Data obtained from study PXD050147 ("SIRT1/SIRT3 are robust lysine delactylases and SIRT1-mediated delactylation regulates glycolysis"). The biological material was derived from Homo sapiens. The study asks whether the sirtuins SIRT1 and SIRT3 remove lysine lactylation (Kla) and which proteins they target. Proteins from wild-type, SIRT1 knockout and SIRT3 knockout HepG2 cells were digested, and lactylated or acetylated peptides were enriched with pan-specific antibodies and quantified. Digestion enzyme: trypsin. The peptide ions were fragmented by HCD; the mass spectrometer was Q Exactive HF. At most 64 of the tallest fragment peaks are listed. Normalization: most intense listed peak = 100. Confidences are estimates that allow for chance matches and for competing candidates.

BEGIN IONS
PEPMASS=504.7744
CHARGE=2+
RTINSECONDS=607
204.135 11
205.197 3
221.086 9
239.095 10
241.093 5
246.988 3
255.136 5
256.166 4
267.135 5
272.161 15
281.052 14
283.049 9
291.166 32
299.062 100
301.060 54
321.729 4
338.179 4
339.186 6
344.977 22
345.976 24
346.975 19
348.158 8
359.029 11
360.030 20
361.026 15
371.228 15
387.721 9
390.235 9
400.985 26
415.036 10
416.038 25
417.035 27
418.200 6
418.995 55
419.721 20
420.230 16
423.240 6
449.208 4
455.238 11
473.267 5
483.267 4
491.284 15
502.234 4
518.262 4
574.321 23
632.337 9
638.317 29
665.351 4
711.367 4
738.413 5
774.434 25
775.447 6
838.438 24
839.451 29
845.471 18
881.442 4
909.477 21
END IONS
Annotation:
291.166  y3
638.317  y6
774.434  y7-CH4SO
838.438  y7
574.321  y6-CH4SO
909.477  y8
419.721  y7++
845.471  y8-CH4SO
491.284  y5
371.228  b3
204.135  y2
455.238  y8++
390.235  y4
387.721  y7-CH4SO++
348.158  int. M(ox)TV
423.240  y8-CH4SO++
473.267  y5-H2O
518.262  b4
449.208  int. K(lac)M(ox)T
Peptide matches: {"VAK(lac)M(ox)TVSGK": 0.75}
Precursor neutral mass: 1007.534 Da